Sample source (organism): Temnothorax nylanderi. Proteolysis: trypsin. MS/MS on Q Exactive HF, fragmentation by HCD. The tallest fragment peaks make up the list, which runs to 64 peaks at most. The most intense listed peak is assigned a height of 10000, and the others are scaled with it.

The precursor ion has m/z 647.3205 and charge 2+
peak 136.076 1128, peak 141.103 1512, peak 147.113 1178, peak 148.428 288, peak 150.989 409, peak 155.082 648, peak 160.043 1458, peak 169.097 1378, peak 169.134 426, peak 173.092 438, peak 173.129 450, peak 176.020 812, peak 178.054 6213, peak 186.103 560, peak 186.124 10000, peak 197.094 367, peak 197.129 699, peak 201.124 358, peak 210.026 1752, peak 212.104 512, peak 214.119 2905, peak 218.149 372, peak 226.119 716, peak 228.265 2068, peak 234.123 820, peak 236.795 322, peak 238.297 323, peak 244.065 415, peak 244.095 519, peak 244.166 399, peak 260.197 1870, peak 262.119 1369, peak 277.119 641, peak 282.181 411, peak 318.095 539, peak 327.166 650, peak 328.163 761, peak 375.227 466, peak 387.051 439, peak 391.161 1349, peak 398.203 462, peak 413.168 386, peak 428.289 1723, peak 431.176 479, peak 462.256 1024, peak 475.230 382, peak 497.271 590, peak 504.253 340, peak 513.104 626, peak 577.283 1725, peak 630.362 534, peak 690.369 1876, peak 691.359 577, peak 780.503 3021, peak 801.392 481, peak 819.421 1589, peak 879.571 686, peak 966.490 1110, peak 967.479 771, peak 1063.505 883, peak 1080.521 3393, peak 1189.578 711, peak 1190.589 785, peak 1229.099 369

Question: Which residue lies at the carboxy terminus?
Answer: Lysine, symbol K.

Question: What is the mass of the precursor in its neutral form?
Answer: (m/z − 1.00728) × 2 = 1292.626 Da.

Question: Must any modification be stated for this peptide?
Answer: No, there is none to report.

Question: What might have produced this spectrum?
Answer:
- NVNFEIDSDLK, 99%

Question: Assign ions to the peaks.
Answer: 147.113: y1 | 260.197: y2 | 375.227: y3 | 462.256: y4 | 577.283: y5 | 690.369: y6 | 819.421: y7 | 966.490: y8 | 1080.521: y9 | 214.119: b2 | 328.163: b3 | 475.230: b4 | 801.392: y7-H2O | 1063.505: y9-NH3 | 197.094: b2-NH3 | 186.124: a2 | 234.123: int(NF-CO) | 262.119: int(NF) | 277.119: int(FE) | 318.095: int(DSD) | 391.161: int(NFE) | 431.176: int(IDSD)

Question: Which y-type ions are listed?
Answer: y1, y2, y3, y4, y5, y6, y7, y8 and y9.

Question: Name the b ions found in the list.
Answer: b2, b3 and b4.

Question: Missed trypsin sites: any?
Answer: None were missed.